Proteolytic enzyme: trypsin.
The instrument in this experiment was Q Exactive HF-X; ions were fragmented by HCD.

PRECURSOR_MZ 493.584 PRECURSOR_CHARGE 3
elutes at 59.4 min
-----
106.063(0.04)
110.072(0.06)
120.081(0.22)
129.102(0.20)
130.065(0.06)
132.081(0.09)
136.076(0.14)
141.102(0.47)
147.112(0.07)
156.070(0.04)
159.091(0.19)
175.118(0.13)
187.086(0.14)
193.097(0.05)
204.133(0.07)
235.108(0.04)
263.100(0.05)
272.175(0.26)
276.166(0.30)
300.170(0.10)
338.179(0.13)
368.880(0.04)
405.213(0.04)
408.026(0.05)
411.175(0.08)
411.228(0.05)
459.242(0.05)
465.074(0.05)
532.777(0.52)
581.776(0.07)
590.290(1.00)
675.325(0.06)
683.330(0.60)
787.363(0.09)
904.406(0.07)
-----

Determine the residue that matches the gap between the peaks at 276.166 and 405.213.
Difference 129.047, in line with glutamate (E) (residue mass 129.043).

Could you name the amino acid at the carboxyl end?
Arginine, i.e. R.

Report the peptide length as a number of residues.
Number of residues: 11.

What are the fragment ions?
- immonium F, 120.081
- immonium W, 159.091
- y_1+, 175.118
- int DF-CO, 235.108
- int DF, 263.100
- a_2+, 272.175
- y_2+, 276.166
- b_2+, 300.170
- y_5++, 338.179
- y_3+, 405.213
- y_7++, 459.242
- y_8++, 532.777
- y_9-NH3++, 581.776
- y_9++, 590.290
- y_10++, 683.330
- y_6-NH3+, 787.363

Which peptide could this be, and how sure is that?
LWDFIENRETR (99%)

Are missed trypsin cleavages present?
No cut occurred after R8, so the count is 1.

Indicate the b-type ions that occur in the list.
b2.